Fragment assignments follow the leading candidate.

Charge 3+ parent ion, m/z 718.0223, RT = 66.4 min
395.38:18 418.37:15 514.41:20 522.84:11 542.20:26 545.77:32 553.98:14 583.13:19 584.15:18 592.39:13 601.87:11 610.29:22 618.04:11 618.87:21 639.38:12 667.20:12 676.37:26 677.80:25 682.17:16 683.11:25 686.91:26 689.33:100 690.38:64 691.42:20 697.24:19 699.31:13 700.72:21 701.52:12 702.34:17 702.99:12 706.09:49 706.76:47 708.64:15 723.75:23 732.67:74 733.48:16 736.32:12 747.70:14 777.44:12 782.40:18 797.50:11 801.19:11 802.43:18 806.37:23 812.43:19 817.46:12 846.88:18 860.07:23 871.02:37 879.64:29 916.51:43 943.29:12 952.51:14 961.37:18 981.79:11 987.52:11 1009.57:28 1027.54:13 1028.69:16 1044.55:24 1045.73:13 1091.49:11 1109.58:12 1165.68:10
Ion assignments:
ion	m/z
y3 +YGR	395.38
y4 +M[Oxidation]	542.20
y5 +F	689.33
y6 +I	802.43
y7 +N	916.51
y8 +A	987.52
y9 +G	1044.55
y9++	522.84
b6	639.38
b9 +LTV	952.51
b10 +G	1009.57
b12 +VG	1165.68
b13++ +A	618.87
b15++ +NI	732.67
b17++ +FM[Oxidation]	879.64
y9-NH3	1027.54
b11-H2O++	545.77
y9 isotope	1045.73
Peptide candidates:
1. EDGSHILTVGVGANIFM[Oxidation]YGR, firm
Molecular formula: C94H146N26O30S; Monoisotopic mass: 2151.0419 Da; Protein match: DmX-like protein 2 (Dmxl2, Q8BPN8); Residues: 1178-1197; Measured neutral mass: 2151.045 Da; Stretches of unproven order: E1-I6, L7-V9, Y18-R20

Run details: The analysed material came from Mus musculus. Sample details: run type: fraction series; material: brain; extract: whole proteome, in-gel tryptic digest; fraction: 2. Proteolytic enzyme: trypsin. Peptides were fragmented with CID and the spectra were recorded on LTQ Orbitrap. Fragment tolerance: 0.5 m/z.